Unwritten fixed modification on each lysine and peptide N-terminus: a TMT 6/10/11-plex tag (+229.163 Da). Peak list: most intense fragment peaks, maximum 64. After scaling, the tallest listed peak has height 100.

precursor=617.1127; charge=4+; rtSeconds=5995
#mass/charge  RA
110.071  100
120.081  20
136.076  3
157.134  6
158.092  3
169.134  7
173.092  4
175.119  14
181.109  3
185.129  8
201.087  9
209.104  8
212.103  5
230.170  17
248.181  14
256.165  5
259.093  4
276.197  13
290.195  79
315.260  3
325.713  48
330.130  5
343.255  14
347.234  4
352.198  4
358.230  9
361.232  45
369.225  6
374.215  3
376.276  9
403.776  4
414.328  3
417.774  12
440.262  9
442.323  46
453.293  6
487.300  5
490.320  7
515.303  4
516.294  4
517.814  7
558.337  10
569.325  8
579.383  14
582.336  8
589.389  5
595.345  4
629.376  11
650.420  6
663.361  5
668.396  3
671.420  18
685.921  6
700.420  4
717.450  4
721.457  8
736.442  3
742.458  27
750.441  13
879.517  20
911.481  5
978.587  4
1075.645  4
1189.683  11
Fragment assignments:
- H immonium, 110.071
- int(AL-CO), 157.134
- y1-NH3, 158.092
- int(AE-CO), 173.092
- y1, 175.119
- int(HA-CO), 181.109
- int(AL), 185.129
- int(AE), 201.087
- int(HA), 209.104
- int(GGP), 212.103
- whole tag, 230.170
- int(AAL), 256.165
- int(EE), 259.093
- b3++, 290.195
- a1, 315.260
- b4++, 325.713
- int(AEE), 330.130
- b1, 343.255
- b5++, 361.232
- y3, 374.215
- a2, 414.328
- b6++, 417.774
- y8++, 440.262
- b2, 442.323
- b7++, 453.293
- y4, 487.300
- b8++, 517.814
- y5, 558.337
- b3, 579.383
- b9++, 582.336
- y12++, 595.345
- b4, 650.420
- y6, 671.420
- b5, 721.457
- y7, 742.458
- y8, 879.517
- y9, 978.587
- y10, 1075.645
- y12, 1189.683
Peptide: LVHAALAEELGGPVHALAIQAR
Probability: 0.99
Modified residues: only the fixed ones; Chemical formula: C108[13C]4H186N31[15N]O30; Calculated monoisotopic mass: 2464.4117 Da; Error: +4.0 ppm; Matched intensity: 78%; Bond coverage: 19 of 21; From protein: BolA-like protein 1 (BOLA1, Q9Y3E2); Protein positions: 88-109; Order not fixed by the main ion series: Q20-A21

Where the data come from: Organism(s): Homo sapiens. The sample: strain: HUDEP2; material: cells; mixed conditions: wild type and HBB knockout. The proteins had been digested by trypsin. Fragmentation: HCD; instrument: LTQ Orbitrap.